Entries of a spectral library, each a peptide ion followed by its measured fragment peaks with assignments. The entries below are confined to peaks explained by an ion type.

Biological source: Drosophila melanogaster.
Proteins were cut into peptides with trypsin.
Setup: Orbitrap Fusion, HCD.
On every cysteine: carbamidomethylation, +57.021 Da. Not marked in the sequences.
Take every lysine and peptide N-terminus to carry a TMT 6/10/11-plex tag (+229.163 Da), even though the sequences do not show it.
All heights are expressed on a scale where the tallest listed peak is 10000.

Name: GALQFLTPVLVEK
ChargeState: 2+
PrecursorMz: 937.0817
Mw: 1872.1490
|Product m/z|RelativeIntensity|ion|
|---|---|---|
|120.081|1231|Imm-F|
|169.134|1103|int PV-CO|
|197.128|1651|int PV|
|230.169|7259|tag ion|
|287.191|1976|b1|
|298.175|632|int TPV|
|330.233|2721|a2|
|358.228|4407|b2|
|376.275|7004|y1|
|443.318|1880|a3|
|471.312|4460|b3|
|505.319|3800|y2|
|571.375|1199|a4|
|599.371|10000|b4|
|604.385|2867|y3|
|717.472|3579|y4|
|718.446|2582|a5|
|746.440|8056|b5|
|831.528|684|a6|
|859.523|6971|b6|
|913.591|9471|y6|
|932.575|924|a7|
|942.557|1593|b7-H2O|
|960.570|5137|b7|
|1014.640|3576|y7|
|1127.724|2270|y8|
|1156.692|1143|b9|
|1274.790|1853|y9|
Certainty: near certain, 99%